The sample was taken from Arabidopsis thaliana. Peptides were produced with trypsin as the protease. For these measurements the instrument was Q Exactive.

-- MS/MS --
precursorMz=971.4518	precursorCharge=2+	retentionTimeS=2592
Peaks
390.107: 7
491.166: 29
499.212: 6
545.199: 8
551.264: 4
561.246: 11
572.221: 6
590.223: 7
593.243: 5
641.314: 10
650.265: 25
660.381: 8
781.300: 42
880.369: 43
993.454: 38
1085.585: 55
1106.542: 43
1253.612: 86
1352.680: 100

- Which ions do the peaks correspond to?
  390.107 is C[Carbamidomethyl]ND internal; 572.221 is b5-H2O; 590.223 is b5; 593.243 is y5; 650.265 is y6; 781.300 is y7; 880.369 is y8; 993.454 is y9; 1106.542 is y10; 1253.612 is y11; 1352.680 is y12

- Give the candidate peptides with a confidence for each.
  TC[Carbamidomethyl]NDVVFLLVMGDESDK - high, 99%